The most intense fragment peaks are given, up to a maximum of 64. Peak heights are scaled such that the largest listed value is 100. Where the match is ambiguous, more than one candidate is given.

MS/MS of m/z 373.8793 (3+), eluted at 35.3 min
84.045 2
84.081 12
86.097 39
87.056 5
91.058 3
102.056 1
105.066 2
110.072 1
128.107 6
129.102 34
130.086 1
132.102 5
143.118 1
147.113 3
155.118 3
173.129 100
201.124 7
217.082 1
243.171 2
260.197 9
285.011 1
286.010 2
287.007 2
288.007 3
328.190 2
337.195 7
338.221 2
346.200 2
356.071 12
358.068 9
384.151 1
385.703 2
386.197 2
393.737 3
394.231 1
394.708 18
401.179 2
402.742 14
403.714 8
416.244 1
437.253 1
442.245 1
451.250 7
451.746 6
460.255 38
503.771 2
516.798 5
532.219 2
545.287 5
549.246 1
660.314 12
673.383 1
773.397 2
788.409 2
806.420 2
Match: SIDERMKKL (confidence 99%)
Formula: C47H86N14O15S | Calculated monoisotopic mass: 1118.6118 Da | Intensity explained: 63% | Bonds covered: 6 of 8 | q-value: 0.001 | Protein match: Dynactin subunit 2 (DCTN2, Q13561) | Order not fixed by the main ion series: R5-K7
Matched peaks: imm. E-H2O (84.045), imm. K-NH3 (84.081), imm. L/I (86.097), imm. E (102.056), y1 (132.102), a2 (173.129), b2 (201.124), y2-NH3 (243.171), y2 (260.197), y5^2+ (338.221), y6-H2O^2+ (393.737), y6-NH3^2+ (394.231), int DER (401.179), y6^2+ (402.742), int RMK (416.244), y7-H2O^2+ (451.250), y7-NH3^2+ (451.746), y7^2+ (460.255), y8^2+ (516.798), int DERM (532.219), int ERMK (545.287)

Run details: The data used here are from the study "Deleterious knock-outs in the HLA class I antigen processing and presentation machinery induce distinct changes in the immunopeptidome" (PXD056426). The sample analysed here came from Homo sapiens. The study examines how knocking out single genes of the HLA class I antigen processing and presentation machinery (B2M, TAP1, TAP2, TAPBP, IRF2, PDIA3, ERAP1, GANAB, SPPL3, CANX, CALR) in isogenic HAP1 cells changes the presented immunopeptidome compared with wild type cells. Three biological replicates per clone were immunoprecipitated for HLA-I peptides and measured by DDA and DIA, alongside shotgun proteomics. Experimental condition: strain: HAP1; material: cultured cells; extract: HLA class I immunopeptides (W6/32 immunoprecipitation). The experiment did not involve protease digestion of the sample. Precursors were fragmented using HCD; instrument: Q Exactive HF.